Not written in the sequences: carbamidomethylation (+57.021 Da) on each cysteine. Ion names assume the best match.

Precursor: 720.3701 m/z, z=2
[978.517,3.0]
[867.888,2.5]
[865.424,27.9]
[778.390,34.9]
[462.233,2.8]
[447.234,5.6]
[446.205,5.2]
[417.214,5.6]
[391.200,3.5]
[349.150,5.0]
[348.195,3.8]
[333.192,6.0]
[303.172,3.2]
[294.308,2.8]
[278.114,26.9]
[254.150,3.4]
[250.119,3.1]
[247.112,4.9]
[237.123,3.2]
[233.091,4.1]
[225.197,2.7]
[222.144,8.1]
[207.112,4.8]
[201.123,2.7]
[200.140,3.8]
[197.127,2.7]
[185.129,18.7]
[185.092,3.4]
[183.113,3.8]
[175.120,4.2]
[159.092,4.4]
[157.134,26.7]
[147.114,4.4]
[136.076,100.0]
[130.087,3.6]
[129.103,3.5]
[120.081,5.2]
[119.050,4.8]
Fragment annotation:
147.114,y1 +K
333.192,y2 +W
447.234,y3 +N
778.390,y6 +PSF
865.424,y7 +S
978.517,y8 +L
185.129,b2 +LA
348.195,b3 +Y
462.233,b4 +N
129.103,y1-H2O
130.087,y1-NH3
157.134,a2
183.113,int(LS-H2O)
185.092,int(SP)
201.123,int(LS)
250.119,int(YN-CO)
278.114,int(YN)
349.150,int(AYN)
391.200,int(YNL)
446.205,int(PSFN)
120.081,immonium F
136.076,immonium Y
159.092,immonium W
Hits: {"LAYNLSPSFNWK": "99%"}
PTMs: none | Elemental formula: C69H98N16O18 | Share of listed intensity explained: 83% | Bond coverage: 8 of 11 | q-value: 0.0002 | Source protein: Isocitrate lyase (SMACR_04370, A0A8S8ZJP5) | Protein positions: 431-442 | Species: Sordaria macrospora | Precursor neutral mass: 1438.726 Da

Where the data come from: Source organism: Sordaria macrospora. Peptides were produced with trypsin as the protease. MS instrument: Q Exactive HF. The software merged each recognised isotope cluster into one peak at charge 1.